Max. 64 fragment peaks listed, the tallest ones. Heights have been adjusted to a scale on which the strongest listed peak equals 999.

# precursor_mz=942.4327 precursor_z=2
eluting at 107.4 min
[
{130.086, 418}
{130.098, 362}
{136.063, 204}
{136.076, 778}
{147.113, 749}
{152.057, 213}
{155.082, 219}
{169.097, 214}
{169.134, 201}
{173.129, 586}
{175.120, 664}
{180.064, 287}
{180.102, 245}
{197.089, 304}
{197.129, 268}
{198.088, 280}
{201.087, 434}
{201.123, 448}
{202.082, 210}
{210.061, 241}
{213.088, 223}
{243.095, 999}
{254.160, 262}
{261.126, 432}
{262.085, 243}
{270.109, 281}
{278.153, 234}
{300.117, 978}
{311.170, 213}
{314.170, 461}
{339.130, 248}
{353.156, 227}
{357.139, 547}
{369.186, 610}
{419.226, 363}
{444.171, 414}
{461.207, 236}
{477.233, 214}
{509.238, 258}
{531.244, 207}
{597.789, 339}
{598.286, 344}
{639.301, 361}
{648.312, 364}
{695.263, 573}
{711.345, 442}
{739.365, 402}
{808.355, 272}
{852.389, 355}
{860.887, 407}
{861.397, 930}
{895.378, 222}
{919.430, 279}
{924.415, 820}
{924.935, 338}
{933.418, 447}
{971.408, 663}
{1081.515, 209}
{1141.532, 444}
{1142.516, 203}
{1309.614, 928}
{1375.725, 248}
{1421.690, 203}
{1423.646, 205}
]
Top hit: AELM(ox)NPAGIYIC(cam)DGSQ(deam)K (40%)
Fragment assignments: 147.113 y1 +K, 695.263 y6, 808.355 y7 +I, 971.408 y8 +Y, 1141.532 y10 +GI, 1309.614 y12 +PA, 1423.646 y13 +N, 201.087 b2 +AE, 314.170 b3 +L, 461.207 b4 +M(ox), 130.086 y1-NH3, 933.418 precursor-H2O 2+, 136.076 imm(Y)

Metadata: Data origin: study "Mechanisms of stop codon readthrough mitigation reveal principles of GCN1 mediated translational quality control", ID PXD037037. Species in the dataset: Caenorhabditis elegans and Homo sapiens. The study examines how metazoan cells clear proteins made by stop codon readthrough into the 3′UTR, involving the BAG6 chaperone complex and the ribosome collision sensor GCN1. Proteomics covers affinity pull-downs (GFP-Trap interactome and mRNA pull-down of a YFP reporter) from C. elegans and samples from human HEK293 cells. The peptides result from digestion with trypsin. The instrument was Q Exactive HF, and the fragmentation method was HCD.